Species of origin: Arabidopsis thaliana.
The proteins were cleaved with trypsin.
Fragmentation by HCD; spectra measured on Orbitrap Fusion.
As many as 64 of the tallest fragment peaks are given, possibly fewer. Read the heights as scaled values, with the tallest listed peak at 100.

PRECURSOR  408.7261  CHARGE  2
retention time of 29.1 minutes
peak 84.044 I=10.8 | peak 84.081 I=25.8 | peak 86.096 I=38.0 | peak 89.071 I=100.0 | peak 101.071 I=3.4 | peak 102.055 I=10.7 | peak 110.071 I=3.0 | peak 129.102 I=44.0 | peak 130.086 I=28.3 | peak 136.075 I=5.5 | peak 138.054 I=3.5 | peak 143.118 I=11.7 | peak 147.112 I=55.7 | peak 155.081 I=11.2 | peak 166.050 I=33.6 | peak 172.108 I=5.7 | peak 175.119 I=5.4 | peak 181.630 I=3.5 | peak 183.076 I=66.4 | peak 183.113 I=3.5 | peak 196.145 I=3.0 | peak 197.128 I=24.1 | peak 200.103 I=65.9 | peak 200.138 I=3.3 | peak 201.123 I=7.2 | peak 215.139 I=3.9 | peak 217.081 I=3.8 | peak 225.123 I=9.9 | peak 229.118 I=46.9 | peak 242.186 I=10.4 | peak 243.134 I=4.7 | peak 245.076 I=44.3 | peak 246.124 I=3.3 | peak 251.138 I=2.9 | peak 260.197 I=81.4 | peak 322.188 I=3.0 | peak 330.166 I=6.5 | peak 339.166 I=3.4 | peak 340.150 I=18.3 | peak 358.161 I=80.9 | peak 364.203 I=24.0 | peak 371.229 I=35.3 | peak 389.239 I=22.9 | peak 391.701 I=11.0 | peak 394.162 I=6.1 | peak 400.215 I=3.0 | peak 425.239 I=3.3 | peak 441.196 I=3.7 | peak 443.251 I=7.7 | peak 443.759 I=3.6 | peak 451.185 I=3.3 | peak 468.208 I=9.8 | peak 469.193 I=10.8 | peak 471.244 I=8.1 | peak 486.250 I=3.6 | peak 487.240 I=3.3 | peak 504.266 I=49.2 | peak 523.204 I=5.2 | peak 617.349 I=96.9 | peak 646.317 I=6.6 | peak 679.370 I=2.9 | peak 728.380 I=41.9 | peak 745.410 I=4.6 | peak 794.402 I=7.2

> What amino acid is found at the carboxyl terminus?
K = lysine.

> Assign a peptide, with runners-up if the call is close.
AQLDELK, confident

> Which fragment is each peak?
84.044 [immonium E-H2O]; 84.081 [immonium K-NH3]; 86.096 [immonium L/I]; 101.071 [immonium Q]; 102.055 [immonium E]; 129.102 [y_1-H2O]; 130.086 [y_1-NH3]; 147.112 [y_1]; 172.108 [a_2]; 183.076 [b_2-NH3]; 200.103 [b_2]; 201.123 [internal LD-CO]; 215.139 [internal EL-CO]; 217.081 [internal DE-CO]; 225.123 [internal EL-H2O]; 229.118 [internal LD]; 242.186 [y_2-H2O]; 243.134 [internal EL]; 245.076 [internal DE]; 260.197 [y_2]; 340.150 [internal LDE-H2O]; 358.161 [internal LDE]; 364.203 [y_6-H2O++]; 371.229 [y_3-H2O]; 389.239 [y_3]; 400.215 [parent-NH3++]; 471.244 [internal LDEL]; 486.250 [y_4-H2O]; 487.240 [y_4-NH3]; 504.266 [y_4]; 617.349 [y_5]; 728.380 [y_6-NH3]; 745.410 [y_6]

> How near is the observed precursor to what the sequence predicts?
The calculated m/z comes out at 408.7267, for an error of -1.5 ppm.

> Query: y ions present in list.
y1, y2, y3, y4, y5 and y6.

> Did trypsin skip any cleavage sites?
No, none.

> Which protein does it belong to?
Probable ATP synthase 24 kDa subunit, mitochondrial (At2g21870, Q9SJ12), residues 201 to 207; it is shared, with other genes numbering 3.